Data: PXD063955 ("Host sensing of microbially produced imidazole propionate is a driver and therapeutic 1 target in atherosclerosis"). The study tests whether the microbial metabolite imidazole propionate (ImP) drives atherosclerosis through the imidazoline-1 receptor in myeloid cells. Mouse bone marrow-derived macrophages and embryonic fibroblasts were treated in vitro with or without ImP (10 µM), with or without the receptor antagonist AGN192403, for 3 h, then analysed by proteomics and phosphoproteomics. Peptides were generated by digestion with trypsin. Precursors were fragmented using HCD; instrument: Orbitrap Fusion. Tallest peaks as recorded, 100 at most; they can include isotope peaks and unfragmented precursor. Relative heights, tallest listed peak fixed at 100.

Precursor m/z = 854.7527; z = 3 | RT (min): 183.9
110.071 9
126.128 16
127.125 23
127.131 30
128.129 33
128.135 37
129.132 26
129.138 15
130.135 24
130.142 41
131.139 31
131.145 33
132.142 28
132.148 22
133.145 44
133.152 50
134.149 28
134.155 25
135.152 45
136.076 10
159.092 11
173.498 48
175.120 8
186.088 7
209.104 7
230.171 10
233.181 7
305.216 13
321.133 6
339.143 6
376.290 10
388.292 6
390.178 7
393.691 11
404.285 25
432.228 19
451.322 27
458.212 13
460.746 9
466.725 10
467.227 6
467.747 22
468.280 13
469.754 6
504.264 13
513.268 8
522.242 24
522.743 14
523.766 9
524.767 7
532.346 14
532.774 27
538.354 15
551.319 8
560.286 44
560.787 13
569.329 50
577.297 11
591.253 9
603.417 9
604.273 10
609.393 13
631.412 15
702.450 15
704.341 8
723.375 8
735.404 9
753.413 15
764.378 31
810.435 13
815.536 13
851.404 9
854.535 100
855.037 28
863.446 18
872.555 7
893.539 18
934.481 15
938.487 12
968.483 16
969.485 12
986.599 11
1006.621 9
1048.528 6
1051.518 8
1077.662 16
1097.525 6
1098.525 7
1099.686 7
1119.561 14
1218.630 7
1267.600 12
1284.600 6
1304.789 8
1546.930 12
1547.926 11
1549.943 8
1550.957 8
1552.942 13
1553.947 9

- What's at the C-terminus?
  It is tyrosine (Y).

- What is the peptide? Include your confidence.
  - (tmtpro)-YTPSGQSGAAASESLFISNHAY [confident]

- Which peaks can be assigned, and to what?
  imm. H = 110.07; reporter ion = 126.13; reporter ion = 127.13; reporter ion = 127.13; reporter ion = 128.13; reporter ion = 128.14; reporter ion = 129.13; reporter ion = 129.14; reporter ion = 130.14; reporter ion = 130.14; reporter ion = 131.14; reporter ion = 131.15; reporter ion = 132.14; reporter ion = 132.15; reporter ion = 133.15; reporter ion = 133.15; reporter ion = 134.15; reporter ion = 134.16; reporter ion = 135.15; imm. Y = 136.08; intact tag = 305.22; y3 = 390.18; b1 = 468.28; b2-H2O = 551.32; b2 = 569.33; y5 = 591.25; y6 = 704.34; b4-H2O = 735.40; b4 = 753.41; b5 = 810.44; y7 = 851.40; b6 = 938.49; y9 = 1051.52; y11 = 1267.60
Another precursor seems to contribute: (tmtpro)-VQVALGNIASK(tmtpro) (2+, m/z 854.54): y1 = 451.32; b2 = 532.35; y2 = 538.35; y3 = 609.39; b3 = 631.41; b4 = 702.45; b5 = 815.54; b6 = 872.56; y6 = 893.54; b7 = 986.60; y7 = 1006.62; y8 = 1077.66; b8 = 1099.69; y10 = 1304.79